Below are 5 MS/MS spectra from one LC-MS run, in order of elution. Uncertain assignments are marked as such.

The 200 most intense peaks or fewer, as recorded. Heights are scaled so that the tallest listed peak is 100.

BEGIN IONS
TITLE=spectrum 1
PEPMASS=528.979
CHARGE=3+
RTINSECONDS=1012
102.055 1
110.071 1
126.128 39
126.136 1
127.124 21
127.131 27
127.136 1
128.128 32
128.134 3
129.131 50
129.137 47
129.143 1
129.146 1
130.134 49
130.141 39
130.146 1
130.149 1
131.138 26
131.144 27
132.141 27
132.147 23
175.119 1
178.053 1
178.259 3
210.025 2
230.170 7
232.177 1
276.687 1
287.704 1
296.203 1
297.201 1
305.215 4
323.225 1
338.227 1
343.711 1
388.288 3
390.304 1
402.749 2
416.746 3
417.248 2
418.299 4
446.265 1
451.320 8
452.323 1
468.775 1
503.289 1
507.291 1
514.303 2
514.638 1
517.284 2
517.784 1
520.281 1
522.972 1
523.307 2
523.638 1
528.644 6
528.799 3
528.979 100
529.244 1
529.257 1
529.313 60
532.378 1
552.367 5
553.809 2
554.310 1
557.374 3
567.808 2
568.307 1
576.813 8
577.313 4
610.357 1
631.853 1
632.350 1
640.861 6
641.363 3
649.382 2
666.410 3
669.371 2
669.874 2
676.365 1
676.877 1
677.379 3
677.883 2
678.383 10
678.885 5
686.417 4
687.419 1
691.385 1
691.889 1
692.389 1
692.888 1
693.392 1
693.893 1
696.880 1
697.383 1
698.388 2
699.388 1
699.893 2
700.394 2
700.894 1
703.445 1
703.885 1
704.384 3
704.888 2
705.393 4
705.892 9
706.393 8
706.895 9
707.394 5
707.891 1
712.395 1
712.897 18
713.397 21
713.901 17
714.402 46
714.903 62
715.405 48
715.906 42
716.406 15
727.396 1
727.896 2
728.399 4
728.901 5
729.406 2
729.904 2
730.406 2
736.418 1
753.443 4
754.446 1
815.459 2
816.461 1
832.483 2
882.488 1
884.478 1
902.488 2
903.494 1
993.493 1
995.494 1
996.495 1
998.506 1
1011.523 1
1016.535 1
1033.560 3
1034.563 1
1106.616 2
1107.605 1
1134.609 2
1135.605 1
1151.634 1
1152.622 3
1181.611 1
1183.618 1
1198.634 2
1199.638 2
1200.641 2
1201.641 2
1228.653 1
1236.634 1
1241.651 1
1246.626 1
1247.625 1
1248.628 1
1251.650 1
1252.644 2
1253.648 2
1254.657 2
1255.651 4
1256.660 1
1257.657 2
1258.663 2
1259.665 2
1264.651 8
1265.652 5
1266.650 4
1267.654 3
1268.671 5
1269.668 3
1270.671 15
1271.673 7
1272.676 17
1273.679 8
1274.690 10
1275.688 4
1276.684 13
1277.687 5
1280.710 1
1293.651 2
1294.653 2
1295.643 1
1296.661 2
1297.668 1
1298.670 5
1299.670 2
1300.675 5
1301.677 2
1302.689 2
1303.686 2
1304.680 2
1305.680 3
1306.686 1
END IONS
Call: (+304.21)-IREESNTK(+304.21) (prob. 90%)
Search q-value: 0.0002
Matched peaks: 451.320 y1 +K(+304.21), 552.367 y2 +T, 276.687 y2²⁺, 666.410 y3 +N, 753.443 y4 +S, 882.488 y5 +E, 1011.523 y6 +E, 418.299 b1 +(+304.21)-I, 287.704 b2²⁺ +R, 703.445 b3 +E, 832.483 b4 +E, 416.746 b4²⁺, 1033.560 b6 +SN, 517.284 b6²⁺, 1134.609 b7 +T, 567.808 b7²⁺, 649.382 y3-NH3, 736.418 y4-NH3, 557.374 b2-NH3, 686.417 b3-NH3, 343.711 b3-NH3²⁺, 815.459 b4-NH3, 902.488 b5-NH3, 1016.535 b6-NH3, 390.304 a1, 1106.616 a7, 522.972 precursor-H2O³⁺, 523.307 precursor-NH3³⁺, 528.979 precursor³⁺, 102.055 imm E, 305.215 whole tag, 126.128 reporter ion, 126.136 reporter ion, 127.124 reporter ion, 127.131 reporter ion, 127.136 reporter ion, 128.128 reporter ion, 128.134 reporter ion, 129.131 reporter ion, 129.137 reporter ion, 129.143 reporter ion, 129.146 reporter ion, 130.134 reporter ion, 130.141 reporter ion, 130.146 reporter ion, 131.138 reporter ion, 131.144 reporter ion, 132.141 reporter ion, 132.147 reporter ion, 417.248 b4²⁺ 13C, 452.323 y1 13C, 517.784 b6²⁺ 13C, 523.638 precursor-NH3³⁺ 13C, 529.313 precursor³⁺ 13C, 568.307 b7²⁺ 13C, 687.419 b3-NH3 13C, 754.446 y4 13C, 816.461 b4-NH3 13C, 903.494 b5-NH3 13C, 1034.563 b6 13C, 1135.605 b7 13C

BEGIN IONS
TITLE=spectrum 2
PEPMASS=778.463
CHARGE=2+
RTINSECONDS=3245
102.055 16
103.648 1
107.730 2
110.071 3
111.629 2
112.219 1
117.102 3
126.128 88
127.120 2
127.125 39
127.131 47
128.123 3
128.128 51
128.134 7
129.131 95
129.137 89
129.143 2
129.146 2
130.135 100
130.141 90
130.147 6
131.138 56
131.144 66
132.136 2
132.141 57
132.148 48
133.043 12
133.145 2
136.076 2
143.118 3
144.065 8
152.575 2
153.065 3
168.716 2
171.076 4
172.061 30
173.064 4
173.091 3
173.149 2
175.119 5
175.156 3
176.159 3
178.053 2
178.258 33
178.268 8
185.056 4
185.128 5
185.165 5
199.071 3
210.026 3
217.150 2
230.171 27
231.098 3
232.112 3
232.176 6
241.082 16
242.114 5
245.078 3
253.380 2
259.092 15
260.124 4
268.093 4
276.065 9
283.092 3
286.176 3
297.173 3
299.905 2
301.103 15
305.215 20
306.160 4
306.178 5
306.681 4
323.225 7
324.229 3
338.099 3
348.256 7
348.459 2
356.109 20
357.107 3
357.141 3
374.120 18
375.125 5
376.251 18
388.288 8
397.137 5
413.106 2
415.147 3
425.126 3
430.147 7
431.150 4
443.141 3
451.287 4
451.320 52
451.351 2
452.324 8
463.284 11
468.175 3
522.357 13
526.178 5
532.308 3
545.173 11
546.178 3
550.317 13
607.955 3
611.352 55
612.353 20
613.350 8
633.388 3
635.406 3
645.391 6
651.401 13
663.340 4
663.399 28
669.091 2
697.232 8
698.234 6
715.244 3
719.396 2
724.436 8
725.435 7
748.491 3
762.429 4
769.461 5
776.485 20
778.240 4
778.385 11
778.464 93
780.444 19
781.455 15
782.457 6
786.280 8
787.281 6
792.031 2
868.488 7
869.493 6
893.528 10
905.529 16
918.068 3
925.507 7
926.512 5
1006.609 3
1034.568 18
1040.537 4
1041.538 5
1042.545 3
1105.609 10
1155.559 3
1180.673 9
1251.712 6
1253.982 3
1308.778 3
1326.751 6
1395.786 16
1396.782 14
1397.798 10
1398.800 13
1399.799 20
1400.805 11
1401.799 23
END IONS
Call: (+304.21)-ASSLIEEAK(+304.21) (prob. 99%)
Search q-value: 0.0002
Matched peaks: 451.320 y1 +K(+304.21), 522.357 y2 +A, 651.401 y3 +E, 780.444 y4 +E, 893.528 y5 +I, 1006.609 y6 +L, 1180.673 y8 +SS, 376.251 b1 +(+304.21)-A, 463.284 b2 +S, 550.317 b3 +S, 663.399 b4 +L, 776.485 b5 +I, 905.529 b6 +E, 1034.568 b7 +E, 1105.609 b8 +A, 633.388 y3-H2O, 762.429 y4-H2O, 532.308 b3-H2O, 645.391 b4-H2O, 348.256 a1, 635.406 a4, 748.491 a5, 769.461 precursor-H2O²⁺, 778.464 precursor²⁺, 102.055 imm E, 305.215 whole tag, 126.128 reporter ion, 127.120 reporter ion, 127.125 reporter ion, 127.131 reporter ion, 128.123 reporter ion, 128.128 reporter ion, 128.134 reporter ion, 129.131 reporter ion, 129.137 reporter ion, 129.143 reporter ion, 129.146 reporter ion, 130.135 reporter ion, 130.141 reporter ion, 130.147 reporter ion, 131.138 reporter ion, 131.144 reporter ion, 132.136 reporter ion, 132.141 reporter ion, 132.148 reporter ion, 133.145 reporter ion, 452.324 y1 13C, 781.455 y4 13C, 782.457 y4 13C2

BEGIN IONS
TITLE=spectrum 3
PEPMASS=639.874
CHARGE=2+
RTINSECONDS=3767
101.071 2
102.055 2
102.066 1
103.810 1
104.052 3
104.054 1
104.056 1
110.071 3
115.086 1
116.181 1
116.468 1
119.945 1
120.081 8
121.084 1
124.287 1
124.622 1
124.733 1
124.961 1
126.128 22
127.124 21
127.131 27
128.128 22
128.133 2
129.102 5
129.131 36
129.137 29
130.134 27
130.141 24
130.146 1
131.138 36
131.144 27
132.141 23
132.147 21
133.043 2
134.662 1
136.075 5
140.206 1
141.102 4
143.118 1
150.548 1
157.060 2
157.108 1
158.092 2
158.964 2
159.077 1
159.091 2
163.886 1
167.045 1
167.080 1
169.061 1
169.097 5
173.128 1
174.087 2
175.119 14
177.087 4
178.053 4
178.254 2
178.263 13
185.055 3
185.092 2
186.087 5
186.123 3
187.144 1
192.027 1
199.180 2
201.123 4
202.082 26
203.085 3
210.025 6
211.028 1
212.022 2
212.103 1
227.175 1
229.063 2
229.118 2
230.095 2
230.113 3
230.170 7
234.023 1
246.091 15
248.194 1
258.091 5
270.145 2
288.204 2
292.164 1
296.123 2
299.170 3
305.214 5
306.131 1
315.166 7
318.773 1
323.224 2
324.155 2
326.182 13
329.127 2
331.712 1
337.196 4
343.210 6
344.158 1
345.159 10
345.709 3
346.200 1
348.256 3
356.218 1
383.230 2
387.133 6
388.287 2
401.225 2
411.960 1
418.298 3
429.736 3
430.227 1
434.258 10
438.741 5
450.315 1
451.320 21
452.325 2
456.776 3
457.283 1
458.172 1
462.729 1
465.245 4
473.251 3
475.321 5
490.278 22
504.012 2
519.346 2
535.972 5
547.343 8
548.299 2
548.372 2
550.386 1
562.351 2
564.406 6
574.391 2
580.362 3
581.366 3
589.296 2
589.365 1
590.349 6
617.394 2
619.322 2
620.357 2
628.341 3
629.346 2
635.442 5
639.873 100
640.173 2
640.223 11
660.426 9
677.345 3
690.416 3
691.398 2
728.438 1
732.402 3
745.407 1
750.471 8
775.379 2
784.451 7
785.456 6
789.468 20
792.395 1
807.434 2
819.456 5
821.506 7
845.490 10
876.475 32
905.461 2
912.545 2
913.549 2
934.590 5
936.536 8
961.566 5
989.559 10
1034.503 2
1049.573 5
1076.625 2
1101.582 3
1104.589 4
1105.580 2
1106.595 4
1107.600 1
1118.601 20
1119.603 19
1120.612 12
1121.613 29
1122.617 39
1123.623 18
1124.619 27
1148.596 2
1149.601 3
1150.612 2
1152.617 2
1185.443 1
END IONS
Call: (+304.21)-EILEFPAR (prob. 99%)
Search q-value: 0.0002
Matched peaks: 175.119 y1 +R, 343.210 y3 +PA, 490.278 y4 +F, 619.322 y5 +E, 732.402 y6 +L, 845.490 y7 +I, 434.258 b1 +(+304.21)-E, 547.343 b2 +I, 660.426 b3 +L, 789.468 b4 +E, 936.536 b5 +F, 157.108 y1-H2O, 158.092 y1-NH3, 326.182 y3-NH3, 473.251 y4-NH3, 519.346 a2, 639.873 precursor²⁺, 356.218 int ILE, 102.055 imm E, 120.081 imm F, 305.214 whole tag, 126.128 reporter ion, 127.124 reporter ion, 127.131 reporter ion, 128.128 reporter ion, 128.133 reporter ion, 129.131 reporter ion, 129.137 reporter ion, 130.134 reporter ion, 130.141 reporter ion, 130.146 reporter ion, 131.138 reporter ion, 131.144 reporter ion, 132.141 reporter ion, 132.147 reporter ion, 121.084 imm F 13C

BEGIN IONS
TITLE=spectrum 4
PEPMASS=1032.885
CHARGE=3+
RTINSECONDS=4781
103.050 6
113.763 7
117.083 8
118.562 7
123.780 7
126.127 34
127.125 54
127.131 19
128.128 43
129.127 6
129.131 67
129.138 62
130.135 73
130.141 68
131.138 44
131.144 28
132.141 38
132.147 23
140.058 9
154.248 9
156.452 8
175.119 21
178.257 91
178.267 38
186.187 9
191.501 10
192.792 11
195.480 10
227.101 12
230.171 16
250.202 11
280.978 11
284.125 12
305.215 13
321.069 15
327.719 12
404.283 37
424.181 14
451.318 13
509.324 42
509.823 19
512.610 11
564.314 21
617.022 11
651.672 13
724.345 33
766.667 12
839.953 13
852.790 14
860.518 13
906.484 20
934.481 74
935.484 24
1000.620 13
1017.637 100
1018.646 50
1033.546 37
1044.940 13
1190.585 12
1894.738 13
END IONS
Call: (+304.21)-VC(+57.02)C(+57.02)PLPEGSALVTFEDPK(+304.21)VVDR (prob. 90%)
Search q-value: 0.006
Matched peaks: 175.119 y1 +R, 1017.637 y6, 509.324 y6²⁺, 404.283 b1 +(+304.21)-V, 564.314 b2 +C(+57.02), 724.345 b3 +C(+57.02), 934.481 b5 +PL, 1000.620 y6-NH3, 906.484 a5, 227.101 int PE, 284.125 int PEG, 321.069 int C(+57.02)C(+57.02), 305.215 whole tag, 126.127 reporter ion, 127.125 reporter ion, 127.131 reporter ion, 128.128 reporter ion, 129.127 reporter ion, 129.131 reporter ion, 129.138 reporter ion, 130.135 reporter ion, 130.141 reporter ion, 131.138 reporter ion, 131.144 reporter ion, 132.141 reporter ion, 132.147 reporter ion, 509.823 y6²⁺ 13C, 935.484 b5 13C, 1018.646 y6 13C

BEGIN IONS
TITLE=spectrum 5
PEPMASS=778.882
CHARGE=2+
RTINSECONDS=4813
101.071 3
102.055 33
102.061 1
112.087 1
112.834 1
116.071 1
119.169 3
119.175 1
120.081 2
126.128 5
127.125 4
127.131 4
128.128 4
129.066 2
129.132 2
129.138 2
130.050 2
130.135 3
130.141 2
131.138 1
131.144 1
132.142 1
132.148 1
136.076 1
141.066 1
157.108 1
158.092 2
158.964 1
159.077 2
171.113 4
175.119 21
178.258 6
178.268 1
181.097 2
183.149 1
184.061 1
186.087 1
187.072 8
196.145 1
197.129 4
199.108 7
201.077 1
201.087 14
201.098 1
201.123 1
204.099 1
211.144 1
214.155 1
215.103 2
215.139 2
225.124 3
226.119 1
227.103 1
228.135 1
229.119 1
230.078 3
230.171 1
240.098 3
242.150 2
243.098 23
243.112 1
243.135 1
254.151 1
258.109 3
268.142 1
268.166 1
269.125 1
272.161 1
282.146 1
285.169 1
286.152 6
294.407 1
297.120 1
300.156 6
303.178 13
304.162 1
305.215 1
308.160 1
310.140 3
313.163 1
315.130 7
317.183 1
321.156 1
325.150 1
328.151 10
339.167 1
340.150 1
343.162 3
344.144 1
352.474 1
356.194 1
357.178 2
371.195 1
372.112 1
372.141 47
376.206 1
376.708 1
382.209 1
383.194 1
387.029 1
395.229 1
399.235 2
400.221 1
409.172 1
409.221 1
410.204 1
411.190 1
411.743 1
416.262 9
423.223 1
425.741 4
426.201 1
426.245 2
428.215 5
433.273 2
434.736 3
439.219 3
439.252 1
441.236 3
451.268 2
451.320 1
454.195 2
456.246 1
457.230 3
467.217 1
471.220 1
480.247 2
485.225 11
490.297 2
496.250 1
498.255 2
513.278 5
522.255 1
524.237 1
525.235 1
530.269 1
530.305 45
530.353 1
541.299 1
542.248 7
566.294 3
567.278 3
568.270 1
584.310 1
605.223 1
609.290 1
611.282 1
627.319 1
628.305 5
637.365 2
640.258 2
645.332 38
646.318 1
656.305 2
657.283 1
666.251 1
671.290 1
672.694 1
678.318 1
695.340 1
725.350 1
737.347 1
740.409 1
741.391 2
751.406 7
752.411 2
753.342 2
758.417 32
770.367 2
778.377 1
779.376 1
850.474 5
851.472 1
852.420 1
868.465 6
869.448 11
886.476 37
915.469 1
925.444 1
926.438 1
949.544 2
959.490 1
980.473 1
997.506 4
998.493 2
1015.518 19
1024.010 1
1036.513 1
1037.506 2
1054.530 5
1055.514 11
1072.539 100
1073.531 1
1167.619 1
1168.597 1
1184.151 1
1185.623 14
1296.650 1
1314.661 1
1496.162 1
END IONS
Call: (+42.01)-EAAVEVEAAAGDVQR (prob. 75%)
Matched peaks: 175.119 y1 +R, 303.178 y2 +Q, 645.332 y6, 1015.518 y10, 1314.661 y13 +AVE, 243.098 b2 +(+42.01)-EA, 542.248 b5 +AVE, 157.108 y1-H2O, 158.092 y1-NH3, 285.169 y2-H2O, 286.152 y2-NH3, 627.319 y6-H2O, 628.305 y6-NH3, 997.506 y10-H2O, 998.493 y10-NH3, 1296.650 y13-H2O, 524.237 b5-H2O, 215.103 a2, 242.150 int AAV, 282.146 int AVE-H2O, 300.156 int AVE, 315.130 int AAGD, 343.162 int DVQ, 371.195 int AAVE, 457.230 int VEVE, 101.071 imm Q, 102.055 imm E, 112.087 imm R-NH3, 126.128 reporter ion, 127.125 reporter ion, 127.131 reporter ion, 128.128 reporter ion, 129.132 reporter ion, 129.138 reporter ion, 130.135 reporter ion, 130.141 reporter ion, 131.138 reporter ion, 131.144 reporter ion, 132.142 reporter ion, 132.148 reporter ion

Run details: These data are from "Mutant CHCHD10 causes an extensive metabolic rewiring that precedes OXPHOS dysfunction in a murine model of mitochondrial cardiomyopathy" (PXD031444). This sample is of Mus musculus origin. Recorded for this sample: material: heart. The protease here was trypsin. Spectra were recorded on Orbitrap Fusion Lumos using HCD fragmentation.